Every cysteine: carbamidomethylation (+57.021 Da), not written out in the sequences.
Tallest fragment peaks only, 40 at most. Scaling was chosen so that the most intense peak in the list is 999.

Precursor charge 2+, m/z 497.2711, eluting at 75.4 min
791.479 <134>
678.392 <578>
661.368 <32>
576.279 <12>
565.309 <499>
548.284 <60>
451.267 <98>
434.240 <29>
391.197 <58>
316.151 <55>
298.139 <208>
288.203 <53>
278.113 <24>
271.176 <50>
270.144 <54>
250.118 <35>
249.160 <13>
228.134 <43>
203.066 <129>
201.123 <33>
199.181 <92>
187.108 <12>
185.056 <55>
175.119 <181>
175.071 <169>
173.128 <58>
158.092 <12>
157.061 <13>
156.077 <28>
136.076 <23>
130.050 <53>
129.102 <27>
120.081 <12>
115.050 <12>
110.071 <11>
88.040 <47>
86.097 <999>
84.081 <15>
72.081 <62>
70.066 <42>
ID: DSLLNYLR
Reliability: almost certain
Modifications: none | Calculated monoisotopic mass: 992.5291 Da | Precursor error: -1.5 ppm | Bonds covered: 6 of 7 | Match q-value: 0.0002 | From protein: Tyrosine-protein kinase (DPMN_083913, A0A9D3Y9P6) | Location: 333-340 | Stretches of unproven order: D1-S2
Matched peaks:
791.479 <134> (y_6)
678.392 <578> (y_5)
661.368 <32> (y_5-NH3)
576.279 <12> (none)
565.309 <499> (y_4)
548.284 <60> (y_4-NH3)
451.267 <98> (y_3)
434.240 <29> (y_3-NH3)
391.197 <58> (int. LNY)
316.151 <55> (b_3)
298.139 <208> (b_3-H2O)
288.203 <53> (y_2)
278.113 <24> (int. NY)
271.176 <50> (y_2-NH3)
270.144 <54> (none)
250.118 <35> (int. NY-CO)
249.160 <13> (none)
228.134 <43> (int. LN)
203.066 <129> (b_2)
201.123 <33> (int. SL)
199.181 <92> (none)
187.108 <12> (none)
185.056 <55> (b_2-H2O)
175.119 <181> (y_1)
175.071 <169> (a_2)
173.128 <58> (int. SL-CO)
158.092 <12> (y_1-NH3)
157.061 <13> (none)
156.077 <28> (none)
136.076 <23> (imm. Y)
130.050 <53> (none)
129.102 <27> (none)
120.081 <12> (none)
115.050 <12> (none)
110.071 <11> (none)
88.040 <47> (a_1)
86.097 <999> (imm. L/I)
84.081 <15> (none)
72.081 <62> (none)
70.066 <42> (none)

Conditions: The sample derives from Dreissena polymorpha. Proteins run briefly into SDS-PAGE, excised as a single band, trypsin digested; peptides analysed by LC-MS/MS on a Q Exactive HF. For digestion, trypsin was used.